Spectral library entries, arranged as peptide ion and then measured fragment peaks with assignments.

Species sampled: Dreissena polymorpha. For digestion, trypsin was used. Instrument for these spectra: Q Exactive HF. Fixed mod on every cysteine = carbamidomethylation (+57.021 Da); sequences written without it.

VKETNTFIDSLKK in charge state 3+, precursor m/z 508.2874
* 110.071 -> 12
* 120.081 -> 62 [F immonium]
* 129.102 -> 100 [y(1)-H2O]
* 130.087 -> 6 [y(1)-NH3]
* 136.076 -> 11
* 144.044 -> 2
* 147.113 -> 12 [y(1)]
* 167.081 -> 2
* 173.128 -> 2 [internal-SL-CO]
* 175.119 -> 7
* 185.092 -> 2
* 185.165 -> 4
* 201.123 -> 9 [internal-SL]
* 213.087 -> 2
* 213.452 -> 2
* 213.475 -> 3
* 215.137 -> 2
* 216.097 -> 4 [internal-TN]
* 221.129 -> 5
* 228.171 -> 4 [b(2)]
* 229.118 -> 7 [internal-ID]
* 233.165 -> 4
* 240.134 -> 4 [internal-KE-H2O]
* 242.186 -> 5 [internal-LK]
* 255.643 -> 4
* 257.198 -> 2 [y(2)-H2O]
* 258.144 -> 2 [internal-KE]
* 269.130 -> 2
* 275.208 -> 13 [y(2)]
* 298.140 -> 9 [internal-IDS-H2O]
* 303.178 -> 6
* 316.150 -> 9 [internal-IDS]
* 328.671 -> 2
* 357.214 -> 2 [b(3)]
* 379.196 -> 2
* 383.225 -> 2
* 387.187 -> 2
* 388.204 -> 2
* 388.291 -> 2 [y(3)]
* 410.166 -> 4
* 418.207 -> 2
* 428.179 -> 4
* 446.197 -> 1
* 475.323 -> 13 [y(4)]
* 510.276 -> 6
* 533.230 -> 5
* 556.270 -> 2
* 557.255 -> 4
* 572.327 -> 2
* 573.318 -> 1 [y(5)-NH3]
* 574.281 -> 3
* 590.351 -> 25 [y(5)]
* 623.363 -> 4
* 646.316 -> 4
* 655.339 -> 6 [b(6)-H2O]
* 656.330 -> 4 [b(6)-NH3]
* 673.348 -> 7 [b(6)]
* 703.436 -> 26 [y(6)]
* 712.397 -> 2 [y(12) 2+]
* 786.422 -> 5
* 803.419 -> 2
* 820.418 -> 2 [b(7)]
* 850.504 -> 9 [y(7)]
* 951.549 -> 4 [y(8)]
Probability correct: 99%

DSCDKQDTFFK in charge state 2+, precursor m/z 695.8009
* 101.071 -> 6 [Q immonium]
* 102.055 -> 4
* 110.071 -> 64
* 120.081 -> 100 [F immonium]
* 129.102 -> 90 [y(1)-H2O]
* 130.086 -> 37 [y(1)-NH3]
* 133.043 -> 27 [C(cam) immonium]
* 136.075 -> 19
* 147.113 -> 52 [y(1)]
* 175.071 -> 16 [a(2)]
* 175.119 -> 17
* 185.056 -> 6 [b(2)-H2O]
* 186.086 -> 4
* 203.067 -> 5 [b(2)]
* 226.117 -> 4
* 240.135 -> 5
* 241.154 -> 14
* 248.069 -> 4 [internal-SC]
* 249.159 -> 13
* 254.078 -> 4
* 258.143 -> 6
* 276.064 -> 7 [internal-CD]
* 276.170 -> 12 [y(2)-H2O]
* 294.181 -> 46 [y(2)]
* 345.085 -> 14 [b(3)-H2O]
* 363.097 -> 4 [b(3)]
* 441.249 -> 6 [y(3)]
* 457.242 -> 4 [y(7) 2+]
* 478.123 -> 5 [b(4)]
* 542.297 -> 17 [y(4)]
* 594.774 -> 6 [y(9) 2+]
* 638.281 -> 8 [y(10) 2+]
* 657.326 -> 6 [y(5)]
* 734.275 -> 5 [b(6)]
* 768.346 -> 4 [y(6)-NH3]
* 785.381 -> 15 [y(6)]
* 849.298 -> 7 [b(7)]
* 913.469 -> 5 [y(7)]
* 932.349 -> 5 [b(8)-H2O]
* 950.353 -> 5 [b(8)]
* 1028.511 -> 8 [y(8)]
* 1079.395 -> 4 [b(9)-H2O]
* 1097.437 -> 7
* 1366.588 -> 4
Probability correct: 99%

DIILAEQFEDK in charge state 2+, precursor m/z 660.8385
* 101.071 -> 8 [Q immonium]
* 102.055 -> 3 [E immonium]
* 104.053 -> 3
* 110.071 -> 6
* 120.081 -> 23 [F immonium]
* 129.066 -> 2
* 129.102 -> 13 [y(1)-H2O]
* 130.086 -> 5 [y(1)-NH3]
* 136.076 -> 10
* 141.102 -> 3
* 143.117 -> 1
* 147.113 -> 10 [y(1)]
* 156.102 -> 4
* 157.134 -> 2 [internal-LA-CO]
* 159.092 -> 4
* 175.119 -> 5
* 183.113 -> 3
* 185.129 -> 4 [internal-LA]
* 199.180 -> 16 [internal-II-CO]
* 201.088 -> 6 [internal-AE]
* 201.123 -> 100 [a(2)]
* 212.103 -> 3
* 213.087 -> 2
* 227.175 -> 10 [internal-II]
* 229.118 -> 75 [b(2)]
* 240.098 -> 4 [internal-EQ-H2O]
* 244.131 -> 2 [y(2)-H2O]
* 258.107 -> 5 [internal-EQ]
* 262.140 -> 14 [y(2)]
* 276.134 -> 3 [internal-QF]
* 277.118 -> 2 [internal-FE]
* 297.180 -> 4
* 298.211 -> 2 [internal-ILA]
* 314.171 -> 1 [internal-LAE]
* 329.144 -> 9 [internal-AEQ]
* 331.197 -> 1
* 342.202 -> 27 [b(3)]
* 373.170 -> 9 [y(3)-H2O]
* 387.164 -> 4 [internal-EQF-H2O]
* 388.152 -> 1
* 391.182 -> 7 [y(3)]
* 405.176 -> 4 [internal-EQF]
* 413.238 -> 3
* 442.231 -> 3 [internal-LAEQ]
* 455.287 -> 2 [b(4)]
* 476.214 -> 3 [internal-AEQF]
* 484.240 -> 2
* 502.202 -> 1
* 538.250 -> 18 [y(4)]
* 589.298 -> 1
* 648.303 -> 4 [y(5)-H2O]
* 649.287 -> 6 [y(5)-NH3]
* 650.282 -> 2
* 666.311 -> 9 [y(5)]
* 720.287 -> 1
* 777.343 -> 4 [y(6)-H2O]
* 795.350 -> 18 [y(6)]
* 866.388 -> 46 [y(7)]
* 899.378 -> 2
* 906.464 -> 2
* 962.458 -> 1
* 978.472 -> 4
* 979.473 -> 36 [y(8)]
* 1092.555 -> 13 [y(9)]
Probability correct: 99%

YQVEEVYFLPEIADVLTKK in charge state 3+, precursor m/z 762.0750
* 159.092 -> 33
* 169.133 -> 12
* 175.119 -> 5
* 181.097 -> 42
* 187.087 -> 4
* 197.129 -> 7 [internal-LT-H2O]
* 199.108 -> 14 [internal-PE-CO]
* 201.123 -> 7 [internal-VE-CO]
* 210.026 -> 5
* 211.144 -> 4 [internal-LP]
* 215.139 -> 4 [internal-LT]
* 227.102 -> 23 [internal-PE]
* 228.133 -> 4 [internal-QV]
* 229.119 -> 17 [internal-VE]
* 230.149 -> 4 [internal-TK]
* 243.132 -> 4 [internal-EI]
* 258.074 -> 4
* 259.092 -> 7 [internal-EE]
* 263.140 -> 5 [internal-VY]
* 275.103 -> 16 [b(2)-NH3]
* 283.144 -> 7 [internal-YF-CO]
* 292.129 -> 52 [b(2)]
* 310.214 -> 5
* 311.139 -> 7 [internal-YF]
* 340.148 -> 5 [internal-VEE-H2O]
* 340.189 -> 6 [internal-LPE]
* 358.162 -> 24 [internal-VEE]
* 376.254 -> 6 [y(3)]
* 391.198 -> 4 [b(3)]
* 410.207 -> 4 [internal-VYF]
* 426.176 -> 13
* 457.226 -> 4 [internal-VEEV]
* 469.191 -> 4
* 489.338 -> 6 [y(4)]
* 493.235 -> 4
* 503.212 -> 5 [b(4)-NH3]
* 508.246 -> 4
* 521.238 -> 4
* 526.251 -> 14 [internal-PEIAD]
* 539.247 -> 4 [internal-EVYF]
* 557.331 -> 28 [y(10) 2+]
* 568.262 -> 4
* 588.405 -> 12 [y(5)]
* 620.300 -> 4
* 625.320 -> 6 [internal-PEIADV]
* 628.375 -> 6
* 668.299 -> 5
* 748.340 -> 5 [b(6)]
* 774.471 -> 17 [y(7)]
* 775.462 -> 12
* 839.445 -> 4
* 855.949 -> 4
* 887.555 -> 25 [y(8)]
* 911.420 -> 6 [b(7)]
* 1016.586 -> 6 [y(9)]
* 1095.646 -> 5 [y(10)-H2O]
* 1113.651 -> 100 [y(10)]
* 1226.723 -> 16 [y(11)]
* 1373.812 -> 12 [y(12)]
* 1537.867 -> 6
Probability correct: 99%

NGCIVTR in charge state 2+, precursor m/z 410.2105
* 68.198 -> 5
* 70.066 -> 10
* 72.081 -> 41 [V immonium]
* 75.056 -> 6
* 84.045 -> 29
* 84.081 -> 76
* 86.097 -> 88 [L/I immonium]
* 87.056 -> 30 [a(1)]
* 88.040 -> 100
* 101.072 -> 7
* 104.053 -> 8
* 110.072 -> 42
* 127.087 -> 18
* 129.102 -> 59
* 130.087 -> 34
* 133.043 -> 28 [C(cam) immonium]
* 136.076 -> 6
* 144.077 -> 17 [a(2)]
* 147.113 -> 45
* 172.071 -> 48 [b(2)]
* 175.119 -> 42 [y(1)]
* 195.076 -> 22
* 197.128 -> 6
* 214.040 -> 8
* 214.063 -> 14
* 218.060 -> 10 [internal-GC]
* 246.126 -> 6
* 246.181 -> 9
* 259.141 -> 19 [y(2)-NH3]
* 270.055 -> 7
* 276.166 -> 30 [y(2)]
* 315.076 -> 24 [b(3)-NH3]
* 317.219 -> 18
* 332.102 -> 10 [b(3)]
* 375.234 -> 69 [y(3)]
* 401.214 -> 10
* 488.320 -> 70 [y(4)]
* 556.252 -> 7
* 648.340 -> 8
* 705.376 -> 6 [y(6)]
* 715.355 -> 21
Probability correct: 99%